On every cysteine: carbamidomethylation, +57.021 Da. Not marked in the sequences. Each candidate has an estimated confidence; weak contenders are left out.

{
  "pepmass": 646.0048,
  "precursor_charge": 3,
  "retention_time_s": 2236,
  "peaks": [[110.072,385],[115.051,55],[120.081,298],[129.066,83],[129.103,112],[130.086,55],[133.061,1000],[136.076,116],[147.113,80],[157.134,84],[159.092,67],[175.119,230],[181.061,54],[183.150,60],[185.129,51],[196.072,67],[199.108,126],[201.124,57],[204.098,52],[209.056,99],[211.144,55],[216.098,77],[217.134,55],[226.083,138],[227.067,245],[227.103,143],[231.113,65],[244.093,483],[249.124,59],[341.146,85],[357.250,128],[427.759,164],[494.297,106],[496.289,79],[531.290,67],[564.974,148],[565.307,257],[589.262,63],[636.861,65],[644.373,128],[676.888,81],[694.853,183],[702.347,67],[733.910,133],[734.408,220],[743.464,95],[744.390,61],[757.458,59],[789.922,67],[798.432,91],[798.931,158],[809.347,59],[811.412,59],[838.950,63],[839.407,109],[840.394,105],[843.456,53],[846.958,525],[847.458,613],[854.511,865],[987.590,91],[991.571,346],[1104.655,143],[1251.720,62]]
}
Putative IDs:
* DQPENTFLHPIIQIDR, probability 0.99
PTMs: none; Elemental formula: C86H134N24O27; Precursor mass error: +3.9 ppm; Intensity explained: 69%; Bond coverage: 12 of 15; Protein match: Thyroxine-binding globulin (SERPINA7, P05543); Taxon: Homo sapiens; Measured neutral mass: 1934.993 Da; Residues the ladder does not order: D1-Q2, Q13-D15
Peak identities: 110.072 (imm. H); 120.081 (imm. F); 175.119 (y1); 183.150 (int(PI-28)); 199.108 (int(PE-28)); 211.144 (int(PI)); 216.098 (a2); 226.083 (b2-18); 227.067 (b2-17); 227.103 (int(PE)); 231.113 (int(TF-18)); 244.093 (b2); 249.124 (int(TF)); 341.146 (b3); 427.759 (y7^2); 496.289 (y8^2); 531.290 (y4); 564.974 (y14^3); 565.307 (y14^3 iso1); 589.262 (int(PENTF)); 644.373 (y5); 676.888 (y11^2); 694.853 (b12-17^2); 702.347 (int(PENTFL)); 733.910 (y12^2); 734.408 (y12^2 iso1); 757.458 (y6); 789.922 (y13-17^2); 798.432 (y13^2); 798.931 (y13^2 iso1); 846.958 (y14^2); 847.458 (y14^2 iso1); 854.511 (y7); 991.571 (y8); 1104.655 (y9); 1251.720 (y10)

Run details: This one is from Homo sapiens. Recorded for this sample: material: blood plasma. Fragmentation was carried out by HCD.